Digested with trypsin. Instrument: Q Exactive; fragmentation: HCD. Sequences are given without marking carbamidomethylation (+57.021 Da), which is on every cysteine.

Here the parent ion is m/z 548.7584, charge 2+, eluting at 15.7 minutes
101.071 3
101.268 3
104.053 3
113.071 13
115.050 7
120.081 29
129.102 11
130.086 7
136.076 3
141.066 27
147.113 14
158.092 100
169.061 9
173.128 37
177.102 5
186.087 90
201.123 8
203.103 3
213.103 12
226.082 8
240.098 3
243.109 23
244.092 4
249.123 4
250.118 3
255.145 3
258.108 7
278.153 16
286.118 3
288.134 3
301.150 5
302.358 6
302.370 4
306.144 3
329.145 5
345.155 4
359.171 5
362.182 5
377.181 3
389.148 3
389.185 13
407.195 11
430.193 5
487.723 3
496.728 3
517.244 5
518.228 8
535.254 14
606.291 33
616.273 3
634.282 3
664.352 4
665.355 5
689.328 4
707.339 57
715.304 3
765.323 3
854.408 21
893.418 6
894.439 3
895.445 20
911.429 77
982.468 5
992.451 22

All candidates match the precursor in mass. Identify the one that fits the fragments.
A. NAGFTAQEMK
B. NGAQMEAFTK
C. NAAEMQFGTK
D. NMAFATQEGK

A, namely NAGFTAQEMK. For the b and y ions, the match counts are 11 for A, 4 for B, 4 for C and 2 for D.

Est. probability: 0.99
What each peak is:
101.07,Imm-Q
104.05,Imm-M
120.08,Imm-F
129.10,y1-H2O
130.09,y1-NH3
147.11,y1
158.09,a2
169.06,b2-NH3
186.09,b2
226.08,b3-NH3
240.10,internal QE-H2O
243.11,b3
249.12,internal FT
258.11,internal QE
278.15,y2
288.13,internal GFT-H2O
301.15,internal TAQ
306.14,internal GFT
329.15,internal AQE
377.18,internal AGFT
389.15,internal QEM
389.19,y3-H2O
407.20,y3
430.19,internal TAQE
517.24,y4-H2O
518.23,y4-NH3
535.25,y4
606.29,y5
689.33,y6-H2O
707.34,y6
854.41,y7
893.42,y8-H2O
911.43,y8
982.47,y9